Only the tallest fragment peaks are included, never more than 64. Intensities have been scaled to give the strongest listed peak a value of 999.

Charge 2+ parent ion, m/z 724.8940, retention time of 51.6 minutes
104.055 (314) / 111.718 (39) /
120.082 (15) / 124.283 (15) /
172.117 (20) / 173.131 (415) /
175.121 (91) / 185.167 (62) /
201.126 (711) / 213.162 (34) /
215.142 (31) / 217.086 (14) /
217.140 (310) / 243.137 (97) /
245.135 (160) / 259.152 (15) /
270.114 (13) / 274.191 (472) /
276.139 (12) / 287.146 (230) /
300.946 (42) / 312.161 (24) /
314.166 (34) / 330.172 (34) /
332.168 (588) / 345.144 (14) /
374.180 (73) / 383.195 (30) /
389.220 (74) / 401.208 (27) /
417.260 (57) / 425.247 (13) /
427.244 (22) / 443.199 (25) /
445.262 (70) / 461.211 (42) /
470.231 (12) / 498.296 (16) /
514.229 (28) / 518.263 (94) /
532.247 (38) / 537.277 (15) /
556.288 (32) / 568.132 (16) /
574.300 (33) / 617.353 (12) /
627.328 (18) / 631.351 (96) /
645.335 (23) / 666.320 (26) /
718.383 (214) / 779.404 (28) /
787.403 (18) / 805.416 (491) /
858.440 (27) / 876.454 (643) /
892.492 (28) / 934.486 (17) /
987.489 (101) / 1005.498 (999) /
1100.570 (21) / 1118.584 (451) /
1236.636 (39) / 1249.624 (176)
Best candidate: VLSEQLLEMSTAK
Match confidence: 0.90
Calculated monoisotopic mass: 1447.7592 Da; Mass error: +9.8 ppm; Cleavages seen: 5 of 12; Protein match: 3'-5' exonuclease DinG (dinG, A0A1D2LZY0); Taxon: Brochothrix thermosphacta; Neutral mass: 1447.773 Da
Assignments:
- y2-NH3, 201.126
- immonium M, 104.055
- a2, 185.167
- y11, 1236.636
- b2, 213.162
- y8, 892.492
- y7, 779.404
- y6, 666.320
- y5, 537.277
Looks chimeric with: SLMIEASSIEDVR, charge 2, m/z 725.38; its peaks: y1 175.121, y2 274.191, b3 332.168, y3 389.220, y4 518.263, b5 574.300, y5 631.351, b6 645.335, y6 718.383, y7 805.416, y8 876.454, y9 1005.498, y10 1118.584, y11 1249.624

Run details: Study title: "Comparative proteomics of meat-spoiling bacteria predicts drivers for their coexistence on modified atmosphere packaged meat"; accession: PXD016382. The sample: material: bacterial cells; medium: meat simulation medium; time: exponential growth phase. Proteolysis: trypsin. Acquisition: HCD on Q Exactive HF-X.